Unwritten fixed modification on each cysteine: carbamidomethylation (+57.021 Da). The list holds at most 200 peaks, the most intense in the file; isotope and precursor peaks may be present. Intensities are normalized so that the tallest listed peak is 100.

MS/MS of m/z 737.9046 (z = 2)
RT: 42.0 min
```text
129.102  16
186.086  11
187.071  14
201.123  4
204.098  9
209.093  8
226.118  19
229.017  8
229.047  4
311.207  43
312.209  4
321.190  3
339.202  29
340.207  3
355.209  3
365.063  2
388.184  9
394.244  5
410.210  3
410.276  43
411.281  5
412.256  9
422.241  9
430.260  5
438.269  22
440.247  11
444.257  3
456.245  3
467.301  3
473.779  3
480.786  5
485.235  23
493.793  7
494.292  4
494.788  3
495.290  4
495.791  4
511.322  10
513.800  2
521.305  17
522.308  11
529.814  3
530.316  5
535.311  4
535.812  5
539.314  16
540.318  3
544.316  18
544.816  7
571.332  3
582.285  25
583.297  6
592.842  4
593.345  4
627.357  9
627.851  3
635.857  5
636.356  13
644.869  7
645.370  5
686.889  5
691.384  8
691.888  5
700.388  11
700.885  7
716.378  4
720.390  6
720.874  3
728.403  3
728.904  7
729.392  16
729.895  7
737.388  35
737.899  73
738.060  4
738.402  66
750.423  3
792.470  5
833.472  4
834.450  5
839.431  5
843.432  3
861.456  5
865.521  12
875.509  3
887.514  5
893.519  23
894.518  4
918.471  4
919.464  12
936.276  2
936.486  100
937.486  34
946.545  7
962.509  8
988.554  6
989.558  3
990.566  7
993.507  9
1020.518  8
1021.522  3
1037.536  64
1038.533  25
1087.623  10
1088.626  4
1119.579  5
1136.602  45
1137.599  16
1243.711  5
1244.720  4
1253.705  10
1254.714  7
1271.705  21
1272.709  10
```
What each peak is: 186.086 is y(2)-18 | 187.071 is y(2)-17 | 201.123 is internal VT | 204.098 is y(2) | 209.093 is b(2)-17 | 226.118 is b(2) | 311.207 is a(3) | 312.209 is a(3)+i | 321.190 is b(3)-18 | 339.202 is b(3) | 340.207 is b(3)+i | 355.209 is internal TPR | 388.184 is y(4) | 410.276 is a(4) | 411.281 is a(4)+i | 438.269 is b(4) | 485.235 is y(5) | 511.322 is a(5) | 521.305 is b(5)-18 | 522.308 is b(5)-18+i | 535.311 is b(10)-18^2 | 535.812 is b(10)-18^2+i | 539.314 is b(5) | 540.318 is b(5)+i | 544.316 is b(10)^2 | 544.816 is b(10)^2+i | 582.285 is y(6) | 592.842 is b(11)^2 | 593.345 is b(11)^2+i | 627.357 is b(12)-18^2 | 627.851 is b(12)-17^2 | 636.356 is b(12)^2 | 691.384 is b(13)-18^2 | 691.888 is b(13)-18^2+i | 700.388 is b(13)^2 | 700.885 is b(13)^2+i | 728.904 is p-18^2 | 729.392 is p-17^2 | 729.895 is p-17^2+i | 737.899 is p^2 | 738.402 is p^2+i | 792.470 is b(7) | 839.431 is y(8) | 865.521 is a(8) | 875.509 is b(8)-18 | 893.519 is b(8) | 894.518 is b(8)+i | 918.471 is y(9)-18 | 919.464 is y(9)-17 | 936.486 is y(9) | 937.486 is y(9)+i | 990.566 is b(9) | 1020.518 is y(10)-17 | 1021.522 is y(10)-17+i | 1037.536 is y(10) | 1038.533 is y(10)+i | 1087.623 is b(10) | 1088.626 is b(10)+i | 1119.579 is y(11)-17 | 1136.602 is y(11) | 1137.599 is y(11)+i | 1243.711 is a(12) | 1244.720 is a(12)+i | 1253.705 is b(12)-18 | 1254.714 is b(12)-18+i | 1271.705 is b(12) | 1272.709 is b(12)+i
Rank 1: KN(-17.03)IVTPRTPPPSQG
Posterior probability: 70%
Alternatives: something unlisted (confidence 30%)

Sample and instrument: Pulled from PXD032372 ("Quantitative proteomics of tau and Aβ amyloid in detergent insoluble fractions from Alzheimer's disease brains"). The sample under study is from Homo sapiens. Recorded for this sample: material: frontal cortex; clinical group: Alzheimer's disease. The digesting enzyme was Lys-N. Instrument: Orbitrap Eclipse, HCD.